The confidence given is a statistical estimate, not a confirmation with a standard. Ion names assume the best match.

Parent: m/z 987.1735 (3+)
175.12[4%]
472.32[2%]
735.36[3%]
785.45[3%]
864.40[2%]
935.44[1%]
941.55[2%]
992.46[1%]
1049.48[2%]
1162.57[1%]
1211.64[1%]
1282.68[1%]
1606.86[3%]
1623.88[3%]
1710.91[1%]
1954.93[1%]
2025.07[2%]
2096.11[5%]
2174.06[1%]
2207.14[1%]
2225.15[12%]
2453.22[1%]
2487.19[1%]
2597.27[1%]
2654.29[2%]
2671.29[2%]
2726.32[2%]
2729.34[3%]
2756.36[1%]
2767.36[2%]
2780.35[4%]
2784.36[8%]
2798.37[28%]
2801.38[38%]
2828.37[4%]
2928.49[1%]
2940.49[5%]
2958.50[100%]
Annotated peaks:
* 175.12 = y1
* 472.32 = y4
* 785.45 = y7
* 941.55 = y8
* 1623.88 = y16
* 1710.91 = y17
* 2025.07 = y21
* 2096.11 = y22
* 2225.15 = y23
* 735.36 = b6
* 864.40 = b7
* 935.44 = b8
* 992.46 = b9
* 1049.48 = b10
* 1162.57 = b11
* 1211.64 = y11-NH3
* 1282.68 = y12-NH3
* 1606.86 = y16-NH3
* 2207.14 = y23-H2O
* 2654.29 = b27-H2O
Possible sequences:
#1 [TMTpro]-GGSGGDEAGGISSPGGIASAERPSEALLR (0.90)
Modifications: a TMTpro tag on the N-terminus
Formula: C116[13C]7H204N36[15N]2O46
Matched intensity: 20%
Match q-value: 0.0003

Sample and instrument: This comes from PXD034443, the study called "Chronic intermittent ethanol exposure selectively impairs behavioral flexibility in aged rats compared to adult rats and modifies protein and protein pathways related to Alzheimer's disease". Organism of origin: Rattus norvegicus. The sample: material: hippocampus; time: aged (70 weeks old at start); tmt mix: ethanol gavage and water gavage rats; fraction: 13. The enzyme used for digestion was trypsin. The spectra were recorded on Q Exactive HF.